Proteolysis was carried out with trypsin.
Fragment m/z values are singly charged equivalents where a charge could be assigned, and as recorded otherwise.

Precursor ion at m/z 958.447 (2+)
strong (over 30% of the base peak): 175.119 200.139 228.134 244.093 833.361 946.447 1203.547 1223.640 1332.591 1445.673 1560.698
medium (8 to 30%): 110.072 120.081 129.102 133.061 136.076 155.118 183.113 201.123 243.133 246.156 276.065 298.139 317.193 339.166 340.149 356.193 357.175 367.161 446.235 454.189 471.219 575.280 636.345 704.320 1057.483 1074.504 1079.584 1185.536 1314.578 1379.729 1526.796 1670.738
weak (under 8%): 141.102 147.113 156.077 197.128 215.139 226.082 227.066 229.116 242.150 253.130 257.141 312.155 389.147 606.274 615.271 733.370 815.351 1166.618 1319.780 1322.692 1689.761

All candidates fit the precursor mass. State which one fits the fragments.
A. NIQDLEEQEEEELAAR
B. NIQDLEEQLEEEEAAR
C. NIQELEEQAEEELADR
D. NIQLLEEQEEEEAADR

Answer B: NIQDLEEQLEEEEAAR. The number of matched b and y ions is 13 for A, 17 for B, 4 for C and 4 for D.

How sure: 0.99
Peak labels:
a2	200.139
y11	1332.591
y10	1203.547
y13	1560.698
b2	228.134
y7	833.361
y8	946.447
y12	1445.673
y1	175.119
int(QD)	244.093
y6	704.320
y9	1074.504
b4	471.219
int(IQD)	357.175
y9-17	1057.483
y5	575.280
y3	317.193
y4	446.235
y10-18	1185.536
b14	1670.738
b3	356.193
y11-18	1314.578
b3-17	339.166
int(DL-28)	201.123
y2	246.156
int(LE)	243.133
b4-17	454.189
y7-18	815.351
int(DL)	229.116
int(IQ)	242.150
int(LE-28)	215.139